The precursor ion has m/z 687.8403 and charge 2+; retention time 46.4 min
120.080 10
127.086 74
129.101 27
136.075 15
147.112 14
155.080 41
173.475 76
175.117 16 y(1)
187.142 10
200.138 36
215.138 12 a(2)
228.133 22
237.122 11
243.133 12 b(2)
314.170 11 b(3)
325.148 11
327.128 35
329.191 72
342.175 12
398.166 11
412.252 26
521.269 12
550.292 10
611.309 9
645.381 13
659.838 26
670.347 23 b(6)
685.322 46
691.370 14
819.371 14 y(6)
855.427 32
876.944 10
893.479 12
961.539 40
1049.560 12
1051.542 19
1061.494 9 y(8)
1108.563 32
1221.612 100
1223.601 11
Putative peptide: LEALENQC[Carbamidomethyl]EIR - 90%
Modified residues: carbamidomethylation on C8
Calculated monoisotopic mass: 1373.6609 Da
Error: +3.7 ppm
Matched intensity: 10%
Backbone bonds with an ion: 5 of 10
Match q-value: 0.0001
Precursor neutral mass: 1373.666 Da
Order taken from the database: L1-E2, L4-E5, Q7-I10

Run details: organism=Labeo rohita. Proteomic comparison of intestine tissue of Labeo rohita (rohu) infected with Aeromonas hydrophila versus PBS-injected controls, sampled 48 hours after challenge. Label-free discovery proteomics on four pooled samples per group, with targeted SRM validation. Sample details: material: intestine tissue; treatment: vehicle (PBS injection); time: 48 hours post infection. Cleavage enzyme: trypsin. Mass spectrometer: Orbitrap Fusion. Fragmentation method: HCD.